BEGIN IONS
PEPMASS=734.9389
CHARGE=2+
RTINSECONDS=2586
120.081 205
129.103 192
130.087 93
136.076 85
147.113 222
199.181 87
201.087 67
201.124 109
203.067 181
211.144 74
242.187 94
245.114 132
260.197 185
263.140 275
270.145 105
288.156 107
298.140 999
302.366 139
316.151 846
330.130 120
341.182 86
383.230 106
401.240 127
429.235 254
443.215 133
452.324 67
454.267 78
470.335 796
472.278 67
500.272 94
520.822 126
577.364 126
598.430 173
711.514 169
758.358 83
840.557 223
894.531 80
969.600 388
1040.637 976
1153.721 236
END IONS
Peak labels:
129.10 y1-H2O
130.09 y1-NH3
147.11 y1
201.09 internal AE
201.12 internal SL
203.07 b2
211.14 internal PI
242.19 y2-H2O
260.20 y2
288.16 a3
298.14 b3-H2O
316.15 b3
330.13 internal AEE
401.24 a4
429.24 b4
443.22 internal IAEE
452.32 y4-H2O
470.34 y4
472.28 a5
500.27 b5
520.82 y9++
577.36 y10++
598.43 y5
711.51 y6
758.36 b7
840.56 y7
969.60 y8
1040.64 y9
1153.72 y10
Best hit: DSLIAEELKPILK, moderate, 65% / DSLIAEELKPLLK, very weak, 30%
These differ only by I and L, which have the same mass.

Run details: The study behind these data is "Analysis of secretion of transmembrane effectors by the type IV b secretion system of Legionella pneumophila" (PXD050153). The sample is from Legionella pneumophila. enzyme=trypsin. Spectra were recorded on Q Exactive using HCD fragmentation.